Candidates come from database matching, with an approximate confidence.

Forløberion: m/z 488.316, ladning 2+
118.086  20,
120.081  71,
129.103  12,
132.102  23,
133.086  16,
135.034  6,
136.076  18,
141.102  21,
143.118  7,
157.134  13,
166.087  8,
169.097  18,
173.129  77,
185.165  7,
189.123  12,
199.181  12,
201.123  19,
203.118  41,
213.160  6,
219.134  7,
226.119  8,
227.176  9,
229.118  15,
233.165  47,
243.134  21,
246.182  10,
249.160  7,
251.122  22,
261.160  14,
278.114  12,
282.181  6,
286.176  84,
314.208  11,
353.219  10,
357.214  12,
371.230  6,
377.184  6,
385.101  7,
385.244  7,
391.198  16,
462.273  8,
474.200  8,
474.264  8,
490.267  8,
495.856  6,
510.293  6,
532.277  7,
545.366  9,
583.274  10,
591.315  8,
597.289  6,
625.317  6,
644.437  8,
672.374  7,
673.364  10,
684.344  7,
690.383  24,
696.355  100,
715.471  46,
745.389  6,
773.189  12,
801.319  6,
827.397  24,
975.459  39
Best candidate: FLAVSLVKV (99%)
Theoretical neutral mass: 974.6165 Da | Matched intensity: 21% | Bonds covered: 5 of 8 | Neutral mass: 974.617 Da
Ion assignments:
* 118.09 = y1
* 120.08 = Imm-F
* 233.17 = a2
* 246.18 = y2
* 261.16 = b2
* 314.21 = y6-NH3²⁺
* 371.23 = internal LAVS
* 545.37 = y5
* 644.44 = y6
* 715.47 = y7

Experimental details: organism=Homo sapiens. Conditions of this sample: material: primary tumor tissue (colon); clinical group: colorectal adenocarcinoma; extract: HLA class I peptides (W6/32 immunoprecipitation). These are peptides measured without any protease digest. Data acquired on Orbitrap Ascend.